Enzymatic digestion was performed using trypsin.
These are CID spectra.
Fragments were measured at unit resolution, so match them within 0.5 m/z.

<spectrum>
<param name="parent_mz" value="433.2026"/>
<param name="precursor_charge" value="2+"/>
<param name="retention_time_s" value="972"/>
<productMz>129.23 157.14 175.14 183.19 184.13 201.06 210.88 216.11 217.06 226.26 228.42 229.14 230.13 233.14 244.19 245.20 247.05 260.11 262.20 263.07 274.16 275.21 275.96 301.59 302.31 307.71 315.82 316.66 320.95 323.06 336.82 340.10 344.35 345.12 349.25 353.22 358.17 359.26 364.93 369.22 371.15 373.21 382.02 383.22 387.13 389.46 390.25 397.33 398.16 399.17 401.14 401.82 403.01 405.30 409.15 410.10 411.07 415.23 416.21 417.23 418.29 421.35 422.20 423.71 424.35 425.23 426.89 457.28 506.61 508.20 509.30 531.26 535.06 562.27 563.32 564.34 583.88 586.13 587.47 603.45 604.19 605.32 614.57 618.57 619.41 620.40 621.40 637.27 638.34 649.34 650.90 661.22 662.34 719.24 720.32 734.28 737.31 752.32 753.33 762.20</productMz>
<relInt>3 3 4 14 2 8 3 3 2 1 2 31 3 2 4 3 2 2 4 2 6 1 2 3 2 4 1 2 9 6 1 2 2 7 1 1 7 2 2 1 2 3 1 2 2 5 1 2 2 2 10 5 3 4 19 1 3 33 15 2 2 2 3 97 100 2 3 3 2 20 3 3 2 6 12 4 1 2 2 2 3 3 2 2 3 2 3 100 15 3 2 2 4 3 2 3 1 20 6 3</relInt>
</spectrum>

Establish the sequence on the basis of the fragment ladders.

Taking the precursor at m/z 433.2026 with its charge of 2+, we get a neutral mass of 864.391 Da.

The y series is read from the C-terminus and starts from water plus a proton (19.018):
y2 262.20: +243.18 = a gap, perhaps D + K/Q, or E + N, or G + W, or R + S
y3 409.15: +146.95 = a gap consistent with F, or M(+15.99)
y4 508.20: +99.05 = V
y5 637.27: +129.07 = E
y6 752.32: +115.05 = D
Delta (MH+ - last y): 113.08 = L/I

Starting from a proton (1.007), the b series reads from the N-terminus:
b2 229.14: +228.13 = a gap, perhaps D + L/I, or E + V, or M + P, or N + N
b3 358.17: +129.03 = E
b4 457.28: +99.11 = V
b5 604.19: +146.91 = a gap consistent with F, or M(+15.99)
b6 719.24: +115.05 = D
Subtracting water and the last b ion from MH+: 128.15 = K/Q

From these steps alone: LDEV{146.91}D(K/Q). Leu and Ile weigh the same, so both are written L.

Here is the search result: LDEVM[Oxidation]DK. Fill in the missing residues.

Gap 146.91 -> M[Oxidation] (147.035)
Its calculated mass is 864.390 Da, and the precursor gives 864.391.

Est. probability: 99%
Fragment ions:
- 424.35: prec-H2O²⁺
- 637.27: y5
- 229.14: b2
- 508.20: y4
- 752.32: y6
- 409.15: y3
- 638.34: y5 isotope
- 201.06: a2
- 358.17: b3
- 753.33: y6 isotope
- 262.20: y2
- 457.28: b4
- 719.24: b6
- 509.30: y4 isotope
- 604.19: b5
- 734.28: y6-H2O
- 359.26: b3 isotope
- 410.10: y3 isotope